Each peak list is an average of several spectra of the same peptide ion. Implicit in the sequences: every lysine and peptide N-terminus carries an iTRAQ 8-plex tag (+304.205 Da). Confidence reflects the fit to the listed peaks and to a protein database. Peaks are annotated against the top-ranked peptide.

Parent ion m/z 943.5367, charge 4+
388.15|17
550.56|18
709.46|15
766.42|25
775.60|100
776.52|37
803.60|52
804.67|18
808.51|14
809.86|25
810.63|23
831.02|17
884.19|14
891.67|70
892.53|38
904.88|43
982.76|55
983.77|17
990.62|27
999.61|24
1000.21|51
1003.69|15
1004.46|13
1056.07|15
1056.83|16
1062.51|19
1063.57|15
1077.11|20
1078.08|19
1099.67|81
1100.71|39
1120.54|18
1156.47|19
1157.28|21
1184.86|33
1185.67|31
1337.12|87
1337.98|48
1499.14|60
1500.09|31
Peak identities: 775.60 is y5 | 1099.67 is y9 | 550.56 is y9^2 | 766.42 is y10^2 +K | 904.88 is y12^2 +FE | 1003.69 is y14^2 +VV | 1077.11 is y15^2 +F | 990.62 is y23^3 | 803.60 is b5 | 982.76 is b16^2 | 1056.07 is b17^2 +F | 1120.54 is b18^2 +E | 1337.12 is b19^2 +K | 1499.14 is b23^2 | 776.52 is y5 13C | 804.67 is b5 13C | 1100.71 is y9 13C
Proposed peptide: ALNSLPYDSPGQAFVVFEKPAGVPAVGK
Match confidence: 90%
Formula: C154[13C]21H276N41[15N]3O47 | Monoisotopic mass: 3770.1175 Da | Source protein: Coatomer subunit gamma (At4g34450, Q0WW26) | Order not fixed by the main ion series: A1-L5, P6-A13, P20-V23, P24-K28

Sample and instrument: The sample is from Arabidopsis thaliana. The data were collected using CID fragmentation. The fragment scans are low resolution (about ±0.5 m/z).